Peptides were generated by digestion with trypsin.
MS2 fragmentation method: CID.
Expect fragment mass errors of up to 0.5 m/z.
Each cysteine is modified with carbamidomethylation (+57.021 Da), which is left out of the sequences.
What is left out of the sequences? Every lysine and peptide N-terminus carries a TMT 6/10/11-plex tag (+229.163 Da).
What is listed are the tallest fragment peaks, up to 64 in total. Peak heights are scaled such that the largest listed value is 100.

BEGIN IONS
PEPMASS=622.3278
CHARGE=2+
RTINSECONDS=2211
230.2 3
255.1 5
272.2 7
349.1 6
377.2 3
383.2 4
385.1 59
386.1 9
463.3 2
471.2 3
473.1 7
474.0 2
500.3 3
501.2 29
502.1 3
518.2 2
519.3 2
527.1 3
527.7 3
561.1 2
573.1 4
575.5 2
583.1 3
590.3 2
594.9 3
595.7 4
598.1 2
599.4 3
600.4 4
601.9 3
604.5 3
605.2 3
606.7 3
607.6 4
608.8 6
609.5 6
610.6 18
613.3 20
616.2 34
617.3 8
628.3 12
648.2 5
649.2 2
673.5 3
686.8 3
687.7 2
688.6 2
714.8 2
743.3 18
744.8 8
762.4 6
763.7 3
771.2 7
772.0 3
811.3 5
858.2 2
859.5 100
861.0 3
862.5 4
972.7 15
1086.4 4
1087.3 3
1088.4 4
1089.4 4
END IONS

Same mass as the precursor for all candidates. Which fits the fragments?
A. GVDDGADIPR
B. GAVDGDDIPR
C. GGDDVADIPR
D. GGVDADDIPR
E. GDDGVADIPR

A. Matches (b and y ions) = 12 for A, 6 for B, 7 for C, 7 for D and 7 for E.

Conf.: 99%
Ions assigned: b(7) 859.5, y(3) 385.1, b(4) 616.2, b(3) 501.2, parent-H2O²⁺ 613.3, y(7) 743.3, b(8) 972.7, y(6) 628.3, b(4) 13C 617.3, y(2) 272.2, y(2)-NH3 255.1, b(3) 13C 502.1, y(4) 500.3, b(5) 673.5, y(8) 858.2